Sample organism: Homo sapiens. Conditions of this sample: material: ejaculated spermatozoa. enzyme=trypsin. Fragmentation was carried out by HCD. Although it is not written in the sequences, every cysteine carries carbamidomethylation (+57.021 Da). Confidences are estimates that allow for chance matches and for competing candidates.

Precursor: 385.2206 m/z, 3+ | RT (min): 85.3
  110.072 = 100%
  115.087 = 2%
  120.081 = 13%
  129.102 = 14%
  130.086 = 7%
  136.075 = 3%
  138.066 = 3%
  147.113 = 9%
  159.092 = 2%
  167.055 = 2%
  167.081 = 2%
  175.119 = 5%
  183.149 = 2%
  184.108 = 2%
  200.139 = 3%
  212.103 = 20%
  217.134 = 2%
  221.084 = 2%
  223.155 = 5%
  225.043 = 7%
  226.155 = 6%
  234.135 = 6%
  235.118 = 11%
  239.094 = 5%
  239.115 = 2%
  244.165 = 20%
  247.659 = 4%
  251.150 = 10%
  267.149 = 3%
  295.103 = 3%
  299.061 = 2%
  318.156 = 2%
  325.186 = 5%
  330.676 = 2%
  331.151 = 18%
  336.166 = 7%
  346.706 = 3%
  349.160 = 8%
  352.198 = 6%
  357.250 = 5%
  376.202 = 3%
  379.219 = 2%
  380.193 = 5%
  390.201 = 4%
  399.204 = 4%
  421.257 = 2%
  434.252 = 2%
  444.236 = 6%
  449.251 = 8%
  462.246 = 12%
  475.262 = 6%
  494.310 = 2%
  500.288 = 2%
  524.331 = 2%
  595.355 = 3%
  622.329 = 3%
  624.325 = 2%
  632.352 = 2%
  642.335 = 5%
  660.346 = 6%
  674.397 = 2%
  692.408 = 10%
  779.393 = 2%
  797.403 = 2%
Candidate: HPNLPTHLPK
Probability correct: 0.99
Could also be: n/a
Calculated monoisotopic mass: 1152.6404 Da | Precursor error: -0.4 ppm | Explained intensity: 79%
Peaks accounted for: {"147.113": "y1 +K", "244.165": "y2 +P", "357.250": "y3 +L", "494.310": "y4 +H", "247.659": "y4^2+", "595.355": "y5 +T", "692.408": "y6 +P", "346.706": "y6^2+", "235.118": "b2 +HP", "349.160": "b3 +N", "462.246": "b4 +L", "660.346": "b6 +PT", "330.676": "b6^2+", "797.403": "b7 +H", "399.204": "b7^2+", "129.102": "y1-H2O", "130.086": "y1-NH3", "226.155": "y2-H2O", "674.397": "y6-H2O", "500.288": "y9-NH3^2+", "331.151": "b3-H2O", "444.236": "b4-H2O", "642.335": "b6-H2O", "779.393": "b7-H2O", "390.201": "b7-H2O^2+", "434.252": "a4", "632.352": "a6", "379.219": "precursor-H2O^3+", "184.108": "int. PN-CO", "212.103": "int. PN", "223.155": "int. HL-CO", "239.115": "int. TH", "251.150": "int. HL", "318.156": "int. PTH-H2O", "325.186": "int. PNL", "336.166": "int. PTH", "352.198": "int. THL", "449.251": "int. LPTH", "110.072": "imm H"}